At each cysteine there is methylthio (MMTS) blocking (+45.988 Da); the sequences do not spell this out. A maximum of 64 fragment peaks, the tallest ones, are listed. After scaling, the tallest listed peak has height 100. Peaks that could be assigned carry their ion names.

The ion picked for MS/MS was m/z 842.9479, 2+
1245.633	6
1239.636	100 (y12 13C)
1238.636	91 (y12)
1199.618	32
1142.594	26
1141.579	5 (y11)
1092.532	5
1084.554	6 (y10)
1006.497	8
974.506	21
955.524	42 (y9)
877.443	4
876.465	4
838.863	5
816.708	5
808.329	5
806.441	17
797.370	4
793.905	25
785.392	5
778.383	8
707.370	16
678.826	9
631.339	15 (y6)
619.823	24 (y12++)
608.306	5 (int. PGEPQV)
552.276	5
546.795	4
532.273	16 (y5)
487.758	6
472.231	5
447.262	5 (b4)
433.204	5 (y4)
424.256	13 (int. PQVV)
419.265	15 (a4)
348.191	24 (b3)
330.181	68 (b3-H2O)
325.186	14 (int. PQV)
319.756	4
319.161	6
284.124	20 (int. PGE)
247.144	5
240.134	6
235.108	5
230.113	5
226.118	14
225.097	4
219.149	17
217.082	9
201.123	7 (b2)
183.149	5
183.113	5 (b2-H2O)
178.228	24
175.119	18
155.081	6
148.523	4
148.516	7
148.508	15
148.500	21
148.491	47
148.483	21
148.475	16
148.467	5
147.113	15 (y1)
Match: LSFVPGEPQVVVGNDK
Certainty: 99%
Modifications: none; Precursor mass error: -1.1 ppm; Intensity explained: 50%; Bond coverage: 10 of 15; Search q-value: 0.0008; Protein: Chromosome-associated kinesin KIF4 (Kif4, P33174); Precursor neutral mass: 1683.881 Da; Peptide ends: one end was not made by the enzyme; Residues whose order the peaks leave open: L1-S2, P8-V10, G13-D15

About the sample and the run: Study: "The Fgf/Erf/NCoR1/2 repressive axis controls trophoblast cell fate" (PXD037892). Organism(s): Mus musculus. Sample details: strain: TSGFP trophoblast stem cell line; material: trophoblast stem cells; genotype: Tbl1x-3xFlag overexpression; treatment: PD0325901; dose: 3 µM; extract: anti-FLAG co-immunoprecipitation of nuclear extract, on-bead digest; method: Orbitrap Fusion Lumos. The proteins had been digested by trypsin. Fragmentation by HCD.